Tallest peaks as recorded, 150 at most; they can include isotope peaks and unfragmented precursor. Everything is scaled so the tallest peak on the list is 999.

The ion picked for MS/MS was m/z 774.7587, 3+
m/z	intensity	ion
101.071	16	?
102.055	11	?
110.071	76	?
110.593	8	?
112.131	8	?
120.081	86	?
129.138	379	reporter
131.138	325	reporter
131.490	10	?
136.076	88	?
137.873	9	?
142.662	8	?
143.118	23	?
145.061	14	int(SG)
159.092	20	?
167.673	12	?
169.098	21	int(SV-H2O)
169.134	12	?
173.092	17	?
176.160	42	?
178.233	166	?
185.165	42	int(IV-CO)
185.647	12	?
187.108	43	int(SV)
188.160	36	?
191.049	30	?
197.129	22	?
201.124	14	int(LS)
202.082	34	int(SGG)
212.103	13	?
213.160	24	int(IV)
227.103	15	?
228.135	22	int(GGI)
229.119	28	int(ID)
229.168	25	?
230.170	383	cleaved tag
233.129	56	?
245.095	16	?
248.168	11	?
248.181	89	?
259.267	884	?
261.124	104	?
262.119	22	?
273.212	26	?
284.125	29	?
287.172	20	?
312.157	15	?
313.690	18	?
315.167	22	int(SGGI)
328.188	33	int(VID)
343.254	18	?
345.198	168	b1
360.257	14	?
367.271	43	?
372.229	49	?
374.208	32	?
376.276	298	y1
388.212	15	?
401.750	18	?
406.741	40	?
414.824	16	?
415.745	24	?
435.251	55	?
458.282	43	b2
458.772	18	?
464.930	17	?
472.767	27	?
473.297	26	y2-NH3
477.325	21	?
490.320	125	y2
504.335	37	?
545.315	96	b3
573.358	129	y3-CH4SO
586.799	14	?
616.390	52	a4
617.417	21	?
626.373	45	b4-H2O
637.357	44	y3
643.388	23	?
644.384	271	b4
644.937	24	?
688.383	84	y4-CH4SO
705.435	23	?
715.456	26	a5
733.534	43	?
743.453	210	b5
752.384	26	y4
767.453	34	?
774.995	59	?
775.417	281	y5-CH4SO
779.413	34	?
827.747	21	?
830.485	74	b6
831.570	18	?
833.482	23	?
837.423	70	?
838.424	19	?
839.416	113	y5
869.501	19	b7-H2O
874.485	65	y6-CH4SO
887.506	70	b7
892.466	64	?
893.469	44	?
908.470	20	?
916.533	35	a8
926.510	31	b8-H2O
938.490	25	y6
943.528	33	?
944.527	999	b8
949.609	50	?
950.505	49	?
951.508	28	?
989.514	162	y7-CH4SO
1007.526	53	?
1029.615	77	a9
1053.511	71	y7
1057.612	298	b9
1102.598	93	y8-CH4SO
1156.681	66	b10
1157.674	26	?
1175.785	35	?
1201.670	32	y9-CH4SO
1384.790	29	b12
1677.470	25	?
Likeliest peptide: (tmt)-N(deam)LSVVSGGIVIDVSDM(ox)NK(tmt)
Match confidence: 99%
Calculated monoisotopic mass: 2321.2554 Da
Precursor error: -0.5 ppm
Explained intensity: 62%
Backbone bonds with an ion: 17 of 17
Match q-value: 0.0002
From protein: Uncharacterized FAD-linked oxidoreductase YvdP (yvdP, O06997)
Neutral mass: 2321.254 Da
Residues whose order the peaks leave open: none

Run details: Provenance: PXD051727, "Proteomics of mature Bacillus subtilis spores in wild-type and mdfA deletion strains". The biological material was derived from Bacillus subtilis PY79. Enzyme used for proteolysis: trypsin. Analysis was carried out on Orbitrap Fusion.